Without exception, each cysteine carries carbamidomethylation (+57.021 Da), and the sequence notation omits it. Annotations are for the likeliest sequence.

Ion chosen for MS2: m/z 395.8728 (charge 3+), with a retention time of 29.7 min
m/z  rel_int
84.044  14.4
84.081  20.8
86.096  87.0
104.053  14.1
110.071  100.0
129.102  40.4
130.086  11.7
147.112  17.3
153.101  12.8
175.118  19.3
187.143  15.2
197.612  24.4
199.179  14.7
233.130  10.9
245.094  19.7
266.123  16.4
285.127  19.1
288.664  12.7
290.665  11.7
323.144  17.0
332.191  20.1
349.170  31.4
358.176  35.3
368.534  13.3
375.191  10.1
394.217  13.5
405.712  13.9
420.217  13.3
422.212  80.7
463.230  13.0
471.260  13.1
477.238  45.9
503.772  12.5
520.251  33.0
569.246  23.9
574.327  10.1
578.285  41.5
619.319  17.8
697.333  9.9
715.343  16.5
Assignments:
m/z 175.118: y1
m/z 420.217: y4
m/z 477.238: y5
m/z 578.285: y6
m/z 715.343: y7
m/z 245.094: b2
m/z 358.176: b3
m/z 471.260: b4
m/z 697.333: y7-H2O
m/z 349.170: y7-H2O++
m/z 405.712: y8-H2O++
m/z 86.096: imm. L/I
m/z 104.053: imm. M
m/z 110.071: imm. H
Call: PM[Oxidation]IIHTGGTSR (99%)
Molecular formula: C49H84N16O16S | Mass error: -0.5 ppm | Matched intensity: 48% | Taxon: Sparus aurata | Residues whose order the peaks leave open: P1-M2, G8-S10

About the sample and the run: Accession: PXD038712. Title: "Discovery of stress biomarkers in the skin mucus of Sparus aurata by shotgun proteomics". This sample is of Sparus aurata origin. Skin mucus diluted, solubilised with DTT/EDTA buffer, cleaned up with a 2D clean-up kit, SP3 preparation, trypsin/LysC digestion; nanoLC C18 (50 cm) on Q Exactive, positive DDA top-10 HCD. Sample details: material: skin mucus; treatment: hypoxia. Cleaved with trypsin. The mass spectrometer was Q Exactive.